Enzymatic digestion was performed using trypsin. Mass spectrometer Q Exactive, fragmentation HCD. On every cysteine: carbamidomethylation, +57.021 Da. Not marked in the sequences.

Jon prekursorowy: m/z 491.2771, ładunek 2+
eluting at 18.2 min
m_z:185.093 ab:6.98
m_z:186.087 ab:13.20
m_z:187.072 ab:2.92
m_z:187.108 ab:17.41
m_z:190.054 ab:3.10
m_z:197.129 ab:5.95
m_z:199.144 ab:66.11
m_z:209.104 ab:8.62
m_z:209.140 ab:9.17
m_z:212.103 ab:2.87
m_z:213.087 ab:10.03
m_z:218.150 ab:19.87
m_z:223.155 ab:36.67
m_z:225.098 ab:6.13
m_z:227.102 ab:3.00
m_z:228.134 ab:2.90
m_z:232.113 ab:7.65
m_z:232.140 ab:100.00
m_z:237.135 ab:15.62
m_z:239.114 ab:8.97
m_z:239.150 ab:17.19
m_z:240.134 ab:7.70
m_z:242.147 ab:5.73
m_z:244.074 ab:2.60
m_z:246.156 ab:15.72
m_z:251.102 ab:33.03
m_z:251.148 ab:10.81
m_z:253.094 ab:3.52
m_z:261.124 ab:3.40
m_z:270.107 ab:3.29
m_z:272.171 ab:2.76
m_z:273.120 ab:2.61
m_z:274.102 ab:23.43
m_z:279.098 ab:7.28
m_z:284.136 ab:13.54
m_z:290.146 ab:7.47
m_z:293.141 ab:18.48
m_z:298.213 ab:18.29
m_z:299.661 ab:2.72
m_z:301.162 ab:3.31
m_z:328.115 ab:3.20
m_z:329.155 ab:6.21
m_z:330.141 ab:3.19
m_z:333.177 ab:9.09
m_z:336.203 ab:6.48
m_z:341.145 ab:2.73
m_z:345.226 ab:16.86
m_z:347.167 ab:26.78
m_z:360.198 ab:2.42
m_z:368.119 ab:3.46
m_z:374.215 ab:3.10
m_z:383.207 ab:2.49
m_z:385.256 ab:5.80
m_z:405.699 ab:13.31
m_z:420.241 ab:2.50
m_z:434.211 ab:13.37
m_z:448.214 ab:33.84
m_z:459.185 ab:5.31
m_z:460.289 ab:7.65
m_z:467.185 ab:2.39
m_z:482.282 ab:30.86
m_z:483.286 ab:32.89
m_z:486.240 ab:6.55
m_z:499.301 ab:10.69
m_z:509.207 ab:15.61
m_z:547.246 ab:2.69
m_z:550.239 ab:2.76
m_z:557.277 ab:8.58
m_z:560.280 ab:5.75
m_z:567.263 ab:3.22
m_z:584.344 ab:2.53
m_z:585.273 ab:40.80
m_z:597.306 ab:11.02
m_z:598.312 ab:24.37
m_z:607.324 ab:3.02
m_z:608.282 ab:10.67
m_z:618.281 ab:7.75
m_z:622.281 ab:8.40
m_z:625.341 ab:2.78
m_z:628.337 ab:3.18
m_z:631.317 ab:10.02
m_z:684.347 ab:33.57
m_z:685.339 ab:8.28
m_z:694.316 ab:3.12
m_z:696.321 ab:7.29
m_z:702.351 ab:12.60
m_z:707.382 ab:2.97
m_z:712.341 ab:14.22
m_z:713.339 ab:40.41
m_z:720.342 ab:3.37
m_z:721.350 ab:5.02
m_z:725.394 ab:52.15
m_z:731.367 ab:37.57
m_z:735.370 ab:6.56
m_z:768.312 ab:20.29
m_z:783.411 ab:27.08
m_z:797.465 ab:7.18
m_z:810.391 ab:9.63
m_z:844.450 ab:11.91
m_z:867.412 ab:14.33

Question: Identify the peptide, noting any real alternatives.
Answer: VVVVHTN[Deamidated]GR (prob. 0.99)

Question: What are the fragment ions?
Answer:
b2	199.144
y2	232.140
internal TN[Deamidated]G	274.102
y5-H2O²⁺	284.136
y5²⁺	293.141
b3	298.213
y3-H2O	329.155
y3-NH3	330.141
internal VVH	336.203
y3	347.167
y7-H2O²⁺	383.207
y4	448.214
y5-H2O	567.263
y5	585.273
y6	684.347
y7	783.411

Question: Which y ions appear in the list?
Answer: y2, y3, y4, y5, y6 and y7.